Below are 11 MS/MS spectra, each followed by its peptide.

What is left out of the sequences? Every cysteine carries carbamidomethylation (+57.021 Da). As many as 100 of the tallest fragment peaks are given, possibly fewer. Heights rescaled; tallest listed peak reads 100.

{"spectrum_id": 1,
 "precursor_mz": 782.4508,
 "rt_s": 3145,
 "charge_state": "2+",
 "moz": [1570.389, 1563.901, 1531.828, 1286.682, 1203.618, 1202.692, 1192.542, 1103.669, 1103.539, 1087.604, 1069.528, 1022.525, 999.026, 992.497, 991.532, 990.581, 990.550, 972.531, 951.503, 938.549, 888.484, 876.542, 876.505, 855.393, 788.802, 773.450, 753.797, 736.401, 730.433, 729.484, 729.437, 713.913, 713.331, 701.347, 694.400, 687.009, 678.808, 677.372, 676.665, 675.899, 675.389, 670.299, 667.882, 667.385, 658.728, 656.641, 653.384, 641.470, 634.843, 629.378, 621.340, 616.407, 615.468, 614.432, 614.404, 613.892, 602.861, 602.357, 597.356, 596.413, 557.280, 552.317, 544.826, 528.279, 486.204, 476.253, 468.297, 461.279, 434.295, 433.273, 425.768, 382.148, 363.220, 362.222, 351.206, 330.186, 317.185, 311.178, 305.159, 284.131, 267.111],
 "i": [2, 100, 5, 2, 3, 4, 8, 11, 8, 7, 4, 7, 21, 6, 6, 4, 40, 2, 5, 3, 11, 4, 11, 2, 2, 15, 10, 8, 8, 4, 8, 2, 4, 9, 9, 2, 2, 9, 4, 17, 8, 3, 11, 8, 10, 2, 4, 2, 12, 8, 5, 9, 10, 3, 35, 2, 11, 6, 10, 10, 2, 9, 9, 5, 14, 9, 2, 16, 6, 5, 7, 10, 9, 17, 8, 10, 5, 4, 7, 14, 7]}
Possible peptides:
* TLFVINFDPIRTK	firm, 99%
Molecular formula: C74H118N18O19
Backbone bonds with an ion: 7 of 12
What each peak is: {"b4+": 461.28, "int. PIRT": 468.30, "y9++": 552.32, "y5+": 614.40, "y11++": 675.39, "y6+": 729.44, "precursor-H2O++": 773.45, "y7+": 876.51, "y8-H2O+": 972.53, "y8+": 990.55, "y10+": 1202.69, "precursor+": 1563.90}

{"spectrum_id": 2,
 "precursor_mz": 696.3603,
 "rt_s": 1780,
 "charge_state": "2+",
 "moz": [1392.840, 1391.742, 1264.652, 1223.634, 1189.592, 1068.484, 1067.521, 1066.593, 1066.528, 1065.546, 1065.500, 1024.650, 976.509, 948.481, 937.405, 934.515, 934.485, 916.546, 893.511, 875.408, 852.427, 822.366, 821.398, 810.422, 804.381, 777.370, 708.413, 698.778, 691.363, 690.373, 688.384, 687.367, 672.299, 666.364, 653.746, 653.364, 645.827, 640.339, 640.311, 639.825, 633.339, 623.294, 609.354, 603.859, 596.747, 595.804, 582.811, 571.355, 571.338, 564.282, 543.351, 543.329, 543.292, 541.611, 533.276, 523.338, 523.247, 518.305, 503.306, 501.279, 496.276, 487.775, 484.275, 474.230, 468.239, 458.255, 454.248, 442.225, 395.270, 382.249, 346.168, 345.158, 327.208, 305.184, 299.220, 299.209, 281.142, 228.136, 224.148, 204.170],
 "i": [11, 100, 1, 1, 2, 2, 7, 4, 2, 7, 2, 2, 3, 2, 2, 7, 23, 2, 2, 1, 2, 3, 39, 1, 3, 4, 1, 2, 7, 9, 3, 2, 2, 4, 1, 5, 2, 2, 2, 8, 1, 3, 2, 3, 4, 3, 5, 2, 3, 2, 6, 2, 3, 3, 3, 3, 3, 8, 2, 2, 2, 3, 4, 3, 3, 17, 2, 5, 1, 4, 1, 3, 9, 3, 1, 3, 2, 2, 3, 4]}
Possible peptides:
* IGGVMIMGDRGTGK	firm, 99%
Molecular formula: C57H102N18O18S2
Backbone bonds with an ion: 8 of 13
What each peak is: {"b3+": 228.14, "a4+": 299.21, "y3+": 305.18, "b4+": 327.21, "b5+": 458.26, "y5-NH3+": 501.28, "y5+": 518.31, "y10++": 533.28, "b6+": 571.34, "y11++": 582.81, "y6+": 633.34, "y13++": 639.83, "precursor-H2O++": 687.37, "y8-NH3+": 804.38, "y8+": 821.40, "y9+": 934.49, "y10+": 1065.55}

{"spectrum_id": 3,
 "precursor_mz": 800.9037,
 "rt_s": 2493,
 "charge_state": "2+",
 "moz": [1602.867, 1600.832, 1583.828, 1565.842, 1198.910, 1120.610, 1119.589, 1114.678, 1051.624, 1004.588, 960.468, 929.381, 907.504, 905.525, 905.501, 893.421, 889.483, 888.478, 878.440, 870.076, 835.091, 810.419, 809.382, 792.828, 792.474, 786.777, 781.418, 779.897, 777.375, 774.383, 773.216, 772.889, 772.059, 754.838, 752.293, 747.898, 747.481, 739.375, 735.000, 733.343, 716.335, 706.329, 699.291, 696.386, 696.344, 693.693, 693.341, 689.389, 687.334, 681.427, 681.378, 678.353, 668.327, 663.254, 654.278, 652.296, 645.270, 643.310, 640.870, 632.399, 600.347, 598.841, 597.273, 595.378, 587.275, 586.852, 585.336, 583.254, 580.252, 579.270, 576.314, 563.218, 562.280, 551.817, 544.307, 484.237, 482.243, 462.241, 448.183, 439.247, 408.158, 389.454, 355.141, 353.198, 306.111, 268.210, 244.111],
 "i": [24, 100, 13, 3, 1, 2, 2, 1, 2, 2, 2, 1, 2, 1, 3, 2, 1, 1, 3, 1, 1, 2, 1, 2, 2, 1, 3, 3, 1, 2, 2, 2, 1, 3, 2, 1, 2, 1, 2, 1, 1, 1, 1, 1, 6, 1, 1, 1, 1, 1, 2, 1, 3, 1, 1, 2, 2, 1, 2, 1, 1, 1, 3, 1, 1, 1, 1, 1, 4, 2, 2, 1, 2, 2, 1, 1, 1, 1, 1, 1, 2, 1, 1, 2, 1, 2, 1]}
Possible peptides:
* [Gln->pyro-Glu]-QQNKDVINEFNLR	good, 90%
Molecular formula: C69H109N21O23
Backbone bonds with an ion: 5 of 12
What each peak is: {"b8++": 462.24, "b4+": 482.24, "b5-H2O+": 579.27, "b5-NH3+": 580.25, "b5+": 597.27, "y11++": 681.38, "b6+": 696.34, "y7-NH3+": 888.48, "y7-NH3+ iso1": 889.48, "y7+": 905.50, "y9+": 1119.59, "precursor+": 1600.83}

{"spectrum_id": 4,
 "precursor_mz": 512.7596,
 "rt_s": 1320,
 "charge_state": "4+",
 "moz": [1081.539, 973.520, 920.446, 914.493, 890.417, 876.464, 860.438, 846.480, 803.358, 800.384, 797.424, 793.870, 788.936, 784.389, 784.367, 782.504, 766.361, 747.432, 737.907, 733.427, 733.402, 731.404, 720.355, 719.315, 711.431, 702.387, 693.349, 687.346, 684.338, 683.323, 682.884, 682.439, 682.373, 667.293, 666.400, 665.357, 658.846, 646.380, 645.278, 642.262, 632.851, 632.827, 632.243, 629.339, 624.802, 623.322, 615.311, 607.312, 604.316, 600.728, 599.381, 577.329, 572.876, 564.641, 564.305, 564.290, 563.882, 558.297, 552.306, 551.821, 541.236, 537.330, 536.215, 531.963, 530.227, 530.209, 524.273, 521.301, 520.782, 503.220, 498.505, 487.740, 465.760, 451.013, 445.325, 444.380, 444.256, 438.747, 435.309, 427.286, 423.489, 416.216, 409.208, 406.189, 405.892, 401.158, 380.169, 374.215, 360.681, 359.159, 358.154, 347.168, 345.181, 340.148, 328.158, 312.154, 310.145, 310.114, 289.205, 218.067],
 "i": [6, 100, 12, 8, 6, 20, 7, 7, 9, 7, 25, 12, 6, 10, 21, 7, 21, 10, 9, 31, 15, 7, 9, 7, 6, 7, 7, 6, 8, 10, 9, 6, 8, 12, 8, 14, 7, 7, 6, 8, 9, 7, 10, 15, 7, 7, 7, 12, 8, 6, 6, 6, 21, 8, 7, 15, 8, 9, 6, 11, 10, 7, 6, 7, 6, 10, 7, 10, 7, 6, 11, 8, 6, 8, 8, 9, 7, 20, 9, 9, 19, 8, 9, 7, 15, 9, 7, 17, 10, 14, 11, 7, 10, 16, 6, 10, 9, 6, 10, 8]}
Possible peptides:
* GYHPETVYKPETSDIRR	good, 90%
Molecular formula: C90H138N26O29
Backbone bonds with an ion: 9 of 16
What each peak is: {"b3-H2O+": 340.15, "b3+": 358.15, "y6++": 374.22, "y3-NH3+": 427.29, "y14+++": 564.29, "y5-NH3+": 629.34, "y10++": 632.83, "y5+": 646.38, "b6-H2O+": 667.29, "y11++": 682.37, "y6+": 747.43, "b7-H2O+": 766.36, "b7+": 784.37, "b14-H2O++": 793.87, "y13++": 797.42, "y7+": 876.46, "y15++": 914.49, "y8+": 973.52}

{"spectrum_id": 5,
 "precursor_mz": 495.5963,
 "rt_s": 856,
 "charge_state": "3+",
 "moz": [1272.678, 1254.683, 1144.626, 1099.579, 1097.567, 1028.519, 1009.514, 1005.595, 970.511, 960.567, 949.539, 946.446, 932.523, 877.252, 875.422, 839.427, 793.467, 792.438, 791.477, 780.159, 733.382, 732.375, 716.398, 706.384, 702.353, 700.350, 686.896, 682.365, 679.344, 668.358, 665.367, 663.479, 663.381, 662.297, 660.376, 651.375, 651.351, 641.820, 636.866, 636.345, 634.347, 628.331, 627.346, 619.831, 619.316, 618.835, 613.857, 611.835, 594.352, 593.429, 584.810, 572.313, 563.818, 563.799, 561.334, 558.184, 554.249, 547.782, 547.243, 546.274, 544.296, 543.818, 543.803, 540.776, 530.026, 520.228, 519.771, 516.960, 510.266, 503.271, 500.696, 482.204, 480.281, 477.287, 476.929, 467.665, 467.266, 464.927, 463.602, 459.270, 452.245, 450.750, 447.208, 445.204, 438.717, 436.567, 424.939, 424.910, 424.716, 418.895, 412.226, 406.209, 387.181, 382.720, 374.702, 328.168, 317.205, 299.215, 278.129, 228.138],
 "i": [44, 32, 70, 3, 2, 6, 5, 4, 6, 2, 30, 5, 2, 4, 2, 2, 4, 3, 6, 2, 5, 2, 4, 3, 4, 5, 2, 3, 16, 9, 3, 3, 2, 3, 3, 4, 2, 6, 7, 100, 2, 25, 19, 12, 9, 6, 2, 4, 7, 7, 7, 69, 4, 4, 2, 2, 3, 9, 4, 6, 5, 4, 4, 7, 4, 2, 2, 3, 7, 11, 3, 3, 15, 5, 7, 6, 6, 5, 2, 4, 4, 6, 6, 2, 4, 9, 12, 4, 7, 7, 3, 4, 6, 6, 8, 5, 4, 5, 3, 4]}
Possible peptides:
* GGVQGHRAELYAAR	good, 90%
Molecular formula: C63H101N23O19
Backbone bonds with an ion: 6 of 13
What each peak is: {"b10++": 503.27, "y9++": 543.80, "y10-NH3++": 563.80, "y10++": 572.31, "b11++": 584.81, "y11++": 636.35, "b9-NH3+": 875.42, "y8+": 949.54}

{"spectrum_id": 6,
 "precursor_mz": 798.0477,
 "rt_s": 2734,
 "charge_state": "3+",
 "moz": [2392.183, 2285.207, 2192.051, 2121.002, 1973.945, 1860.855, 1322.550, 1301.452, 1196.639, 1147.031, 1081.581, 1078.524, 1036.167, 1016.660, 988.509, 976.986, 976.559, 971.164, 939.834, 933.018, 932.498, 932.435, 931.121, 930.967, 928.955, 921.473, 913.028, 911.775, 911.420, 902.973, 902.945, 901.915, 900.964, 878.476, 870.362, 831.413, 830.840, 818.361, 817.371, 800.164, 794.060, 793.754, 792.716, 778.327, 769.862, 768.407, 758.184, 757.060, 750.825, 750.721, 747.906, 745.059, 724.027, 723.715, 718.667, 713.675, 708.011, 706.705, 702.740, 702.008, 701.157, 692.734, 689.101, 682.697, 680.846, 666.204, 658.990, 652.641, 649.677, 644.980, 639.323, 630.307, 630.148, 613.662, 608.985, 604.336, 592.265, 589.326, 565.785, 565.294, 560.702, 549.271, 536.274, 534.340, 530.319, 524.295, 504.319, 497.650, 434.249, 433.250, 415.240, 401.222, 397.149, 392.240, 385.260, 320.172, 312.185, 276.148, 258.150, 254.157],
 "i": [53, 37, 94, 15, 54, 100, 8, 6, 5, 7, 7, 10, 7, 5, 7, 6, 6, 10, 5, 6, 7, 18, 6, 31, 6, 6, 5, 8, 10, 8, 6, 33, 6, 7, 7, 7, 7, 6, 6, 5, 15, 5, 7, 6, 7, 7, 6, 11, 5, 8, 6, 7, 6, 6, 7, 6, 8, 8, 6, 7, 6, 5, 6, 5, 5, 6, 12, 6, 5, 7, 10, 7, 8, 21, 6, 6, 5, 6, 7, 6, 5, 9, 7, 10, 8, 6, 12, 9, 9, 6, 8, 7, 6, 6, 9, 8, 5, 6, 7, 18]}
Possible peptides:
* VTAFIGGLDLCDGRYDTPEHR	good, 90%
Molecular formula: C103H158N30O34S
Backbone bonds with an ion: 10 of 20
What each peak is: {"b3-H2O+": 254.16, "y2+": 312.19, "y5++": 320.17, "b4-H2O+": 401.22, "int. TAFI": 433.25, "y9++": 565.79, "b6+": 589.33, "y5+": 639.32, "y12-H2O++": 750.83, "y13++": 817.37, "y20++": 1147.03, "y16+": 1860.86, "y17+": 1973.95, "y18+": 2121.00, "y19+": 2192.05}

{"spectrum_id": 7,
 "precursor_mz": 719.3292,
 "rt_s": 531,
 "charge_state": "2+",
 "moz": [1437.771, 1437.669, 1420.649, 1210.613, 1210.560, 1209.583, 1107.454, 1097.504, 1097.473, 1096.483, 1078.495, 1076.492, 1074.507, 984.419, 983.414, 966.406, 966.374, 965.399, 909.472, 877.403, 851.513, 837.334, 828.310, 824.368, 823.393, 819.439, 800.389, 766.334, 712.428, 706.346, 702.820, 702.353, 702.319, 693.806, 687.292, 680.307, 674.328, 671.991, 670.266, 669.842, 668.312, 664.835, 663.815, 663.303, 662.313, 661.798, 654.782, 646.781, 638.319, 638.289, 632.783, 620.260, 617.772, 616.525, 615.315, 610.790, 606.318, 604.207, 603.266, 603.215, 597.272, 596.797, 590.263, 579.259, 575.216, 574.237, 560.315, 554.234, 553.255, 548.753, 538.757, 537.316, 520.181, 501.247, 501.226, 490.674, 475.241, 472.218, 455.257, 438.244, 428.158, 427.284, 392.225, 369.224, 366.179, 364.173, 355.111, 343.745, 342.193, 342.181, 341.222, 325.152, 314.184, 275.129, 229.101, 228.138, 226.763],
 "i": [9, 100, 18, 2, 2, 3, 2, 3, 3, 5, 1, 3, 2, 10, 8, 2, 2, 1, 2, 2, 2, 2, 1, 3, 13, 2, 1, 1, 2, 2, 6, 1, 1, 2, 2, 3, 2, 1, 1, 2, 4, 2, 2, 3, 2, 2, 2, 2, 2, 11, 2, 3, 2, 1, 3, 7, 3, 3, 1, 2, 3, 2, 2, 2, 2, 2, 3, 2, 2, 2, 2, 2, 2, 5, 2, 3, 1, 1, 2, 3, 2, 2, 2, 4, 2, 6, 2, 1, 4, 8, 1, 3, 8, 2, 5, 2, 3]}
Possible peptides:
* NNLICGQHHCGK	good, 90%
Molecular formula: C57H92N22O18S2
Backbone bonds with an ion: 9 of 11
What each peak is: {"a3+": 314.18, "b3-NH3+": 325.15, "b3+": 342.18, "y3+": 364.17, "b4-NH3+": 438.24, "b4+": 455.26, "y4+": 501.23, "y9++": 548.75, "b5-H2O+": 597.27, "b10++": 617.77, "y5+": 638.29, "y11++": 662.31, "y6+": 766.33, "b7+": 800.39, "y8-NH3+": 966.37, "y8+": 983.41, "y8+ iso1": 984.42, "b9+": 1074.51, "y9+": 1096.48, "y10+": 1209.58, "precursor+": 1437.67}

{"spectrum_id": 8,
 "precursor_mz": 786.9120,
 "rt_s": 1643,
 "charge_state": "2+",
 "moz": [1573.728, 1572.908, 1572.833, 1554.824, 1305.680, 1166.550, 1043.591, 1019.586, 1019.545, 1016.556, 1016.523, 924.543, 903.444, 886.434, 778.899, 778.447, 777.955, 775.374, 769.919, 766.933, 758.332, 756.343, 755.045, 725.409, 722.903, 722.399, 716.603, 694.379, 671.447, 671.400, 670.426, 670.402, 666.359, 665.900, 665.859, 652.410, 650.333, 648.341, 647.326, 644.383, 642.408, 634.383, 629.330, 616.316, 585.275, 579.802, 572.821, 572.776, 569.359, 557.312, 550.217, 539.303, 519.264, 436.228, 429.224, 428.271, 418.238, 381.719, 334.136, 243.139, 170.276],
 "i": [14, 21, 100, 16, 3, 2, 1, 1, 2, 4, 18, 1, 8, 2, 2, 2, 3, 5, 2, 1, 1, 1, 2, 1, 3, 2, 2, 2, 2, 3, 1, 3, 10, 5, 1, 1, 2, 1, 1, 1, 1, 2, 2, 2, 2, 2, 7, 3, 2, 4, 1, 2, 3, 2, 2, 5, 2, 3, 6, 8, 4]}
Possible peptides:
* ELWKLQQQQESR	good, 90%
Molecular formula: C68H109N21O22
Backbone bonds with an ion: 8 of 11
What each peak is: {"b2+": 243.14, "b3+": 429.22, "y4+": 519.26, "b4-H2O+": 539.30, "b4+": 557.31, "y9++": 572.82, "a5+": 642.41, "y5+": 647.33, "y10++": 665.86, "b5+": 670.40, "y11++": 722.40, "y11++ iso1": 722.90, "y6+": 775.37, "y7+": 903.44, "y8+": 1016.52, "precursor+": 1572.83}

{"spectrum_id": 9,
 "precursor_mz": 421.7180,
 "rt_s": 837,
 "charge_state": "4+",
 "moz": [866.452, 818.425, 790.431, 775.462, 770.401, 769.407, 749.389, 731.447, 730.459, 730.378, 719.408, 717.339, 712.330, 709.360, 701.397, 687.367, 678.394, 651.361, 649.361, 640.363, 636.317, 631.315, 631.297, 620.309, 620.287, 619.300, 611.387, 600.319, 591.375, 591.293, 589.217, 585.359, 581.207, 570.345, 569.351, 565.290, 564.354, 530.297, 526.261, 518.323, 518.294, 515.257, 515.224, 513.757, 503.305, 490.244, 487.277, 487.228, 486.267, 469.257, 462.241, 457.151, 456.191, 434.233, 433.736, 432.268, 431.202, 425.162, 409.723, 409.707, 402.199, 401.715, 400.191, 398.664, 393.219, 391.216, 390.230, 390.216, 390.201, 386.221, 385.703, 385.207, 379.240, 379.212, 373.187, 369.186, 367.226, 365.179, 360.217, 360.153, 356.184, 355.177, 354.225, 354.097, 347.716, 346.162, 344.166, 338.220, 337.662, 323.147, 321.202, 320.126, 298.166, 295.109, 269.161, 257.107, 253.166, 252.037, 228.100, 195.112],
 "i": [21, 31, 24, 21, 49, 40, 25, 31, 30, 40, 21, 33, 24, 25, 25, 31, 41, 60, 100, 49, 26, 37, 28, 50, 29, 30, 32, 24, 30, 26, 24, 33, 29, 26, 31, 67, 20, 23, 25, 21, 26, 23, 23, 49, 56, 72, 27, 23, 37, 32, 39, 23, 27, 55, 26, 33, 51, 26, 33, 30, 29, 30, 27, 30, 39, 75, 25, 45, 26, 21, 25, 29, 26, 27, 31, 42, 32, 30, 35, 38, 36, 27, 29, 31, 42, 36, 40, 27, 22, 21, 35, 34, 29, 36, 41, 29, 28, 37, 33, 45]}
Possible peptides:
* FRGEEKAPEHLGASR	good, 90%
Molecular formula: C72H114N24O23
Backbone bonds with an ion: 8 of 14
Protein match: Guanosine nucleotide diphosphate dissociation inhibitor 2 (GDI2, O24653)
What each peak is: {"b3-NH3+": 344.17, "y4-NH3+": 373.19, "y7++": 385.21, "y4+": 390.22, "b7++": 409.71, "y8++": 433.74, "y9++": 469.26, "y5-NH3+": 486.27, "b4+": 490.24, "y5+": 503.31, "b9-H2O++": 513.76, "b10++": 591.29, "b5+": 619.30, "y6+": 640.36, "y7+": 769.41, "a7+": 790.43, "b7+": 818.43, "y8+": 866.45}

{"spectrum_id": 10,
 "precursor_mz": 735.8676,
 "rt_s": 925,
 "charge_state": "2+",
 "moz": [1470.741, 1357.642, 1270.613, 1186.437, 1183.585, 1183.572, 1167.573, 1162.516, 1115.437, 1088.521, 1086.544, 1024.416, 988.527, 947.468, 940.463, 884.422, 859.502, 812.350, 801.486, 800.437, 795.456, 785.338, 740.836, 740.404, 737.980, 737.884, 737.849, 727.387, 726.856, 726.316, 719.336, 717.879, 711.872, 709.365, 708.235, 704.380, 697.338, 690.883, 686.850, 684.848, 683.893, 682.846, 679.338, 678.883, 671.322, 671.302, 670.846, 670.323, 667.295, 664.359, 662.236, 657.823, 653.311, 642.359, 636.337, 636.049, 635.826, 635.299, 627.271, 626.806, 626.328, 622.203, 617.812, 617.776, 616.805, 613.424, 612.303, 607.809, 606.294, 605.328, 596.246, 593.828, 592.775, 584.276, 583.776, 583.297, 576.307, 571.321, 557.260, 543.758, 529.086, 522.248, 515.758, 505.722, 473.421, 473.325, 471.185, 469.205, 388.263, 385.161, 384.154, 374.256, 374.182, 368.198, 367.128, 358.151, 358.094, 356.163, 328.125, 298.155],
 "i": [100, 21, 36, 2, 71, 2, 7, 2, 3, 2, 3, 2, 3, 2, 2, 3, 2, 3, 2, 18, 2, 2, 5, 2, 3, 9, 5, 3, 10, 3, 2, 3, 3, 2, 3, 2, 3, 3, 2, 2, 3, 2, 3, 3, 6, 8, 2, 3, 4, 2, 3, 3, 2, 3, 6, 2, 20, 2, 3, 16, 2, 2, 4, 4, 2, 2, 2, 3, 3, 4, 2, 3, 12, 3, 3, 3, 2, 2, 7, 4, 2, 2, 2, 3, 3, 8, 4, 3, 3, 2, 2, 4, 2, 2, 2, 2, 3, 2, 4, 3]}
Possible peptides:
* ISSPGDNPDDVKAR	firm, 99%
Molecular formula: C60H99N19O24
Backbone bonds with an ion: 8 of 13
What each peak is: {"y3+": 374.26, "int. PGDN": 384.15, "y4+": 473.33, "y10++": 543.76, "b6+": 557.26, "y5-NH3+": 571.32, "y11-H2O++": 583.30, "y11-NH3++": 583.78, "y11-NH3++ iso1": 584.28, "y12-H2O++": 626.81, "y13-H2O++": 670.32, "b7+": 671.30, "y13++": 679.34, "precursor-H2O++": 726.86, "y7+": 800.44, "y10+": 1086.54, "y11+": 1183.57, "y12+": 1270.61, "y13+": 1357.64}

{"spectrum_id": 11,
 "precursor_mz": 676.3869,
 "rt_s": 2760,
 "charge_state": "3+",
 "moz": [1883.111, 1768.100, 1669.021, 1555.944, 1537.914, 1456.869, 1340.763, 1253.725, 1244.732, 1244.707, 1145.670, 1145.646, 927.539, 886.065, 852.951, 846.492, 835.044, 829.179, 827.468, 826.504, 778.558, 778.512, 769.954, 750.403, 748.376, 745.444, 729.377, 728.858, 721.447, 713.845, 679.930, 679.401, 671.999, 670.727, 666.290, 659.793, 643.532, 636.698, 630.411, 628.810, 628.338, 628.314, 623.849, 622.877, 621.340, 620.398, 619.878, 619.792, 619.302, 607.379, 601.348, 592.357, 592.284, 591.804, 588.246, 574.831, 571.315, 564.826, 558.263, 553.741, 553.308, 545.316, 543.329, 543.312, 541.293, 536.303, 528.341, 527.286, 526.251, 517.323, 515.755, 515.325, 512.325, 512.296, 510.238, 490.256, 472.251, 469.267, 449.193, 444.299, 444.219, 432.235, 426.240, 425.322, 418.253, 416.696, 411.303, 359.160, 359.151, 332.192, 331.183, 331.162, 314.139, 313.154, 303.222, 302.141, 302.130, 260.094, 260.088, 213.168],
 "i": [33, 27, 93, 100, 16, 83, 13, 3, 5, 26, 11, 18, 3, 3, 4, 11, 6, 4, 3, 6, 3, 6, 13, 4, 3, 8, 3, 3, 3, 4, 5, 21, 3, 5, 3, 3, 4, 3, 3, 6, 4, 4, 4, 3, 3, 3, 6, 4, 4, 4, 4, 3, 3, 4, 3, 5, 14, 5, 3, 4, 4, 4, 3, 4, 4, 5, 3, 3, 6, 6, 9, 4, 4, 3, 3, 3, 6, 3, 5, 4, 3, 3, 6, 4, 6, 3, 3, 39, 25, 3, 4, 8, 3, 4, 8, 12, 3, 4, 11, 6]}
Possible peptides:
* GSDVIVVLVGNKTDLVDKR	good, 90%
Molecular formula: C88H155N25O29
Backbone bonds with an ion: 13 of 18
Protein match: Ras-related protein RABH1b (RABH1B, O80501)
What each peak is: {"b3+": 260.09, "y2+": 303.22, "a4+": 331.16, "b4+": 359.16, "int. VIVV": 411.30, "y3+": 418.25, "b5+": 472.25, "y4+": 517.32, "y9-NH3++": 536.30, "b6-H2O+": 553.31, "b6+": 571.32, "y5+": 630.41, "precursor-NH3+++": 670.73, "y12++": 679.40, "y14-NH3++": 769.95, "y15-NH3++": 826.50, "y7+": 846.49, "y10+": 1145.65, "y11+": 1244.71, "y12-NH3+": 1340.76, "y13+": 1456.87, "y14-H2O+": 1537.91, "y14+": 1555.94, "y15+": 1669.02, "y16+": 1768.10, "y17+": 1883.11}

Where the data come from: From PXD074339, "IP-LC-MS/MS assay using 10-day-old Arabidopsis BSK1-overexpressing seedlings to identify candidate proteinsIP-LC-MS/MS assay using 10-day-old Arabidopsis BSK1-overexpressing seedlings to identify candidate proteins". The sample is from Arabidopsis thaliana. Conditions of this sample: material: seedlings; time: 10 days; extract: anti-GFP immunoprecipitation. Protein cleavage by trypsin. The fragmentation method was CID, and the measurements were made on timsTOF Pro.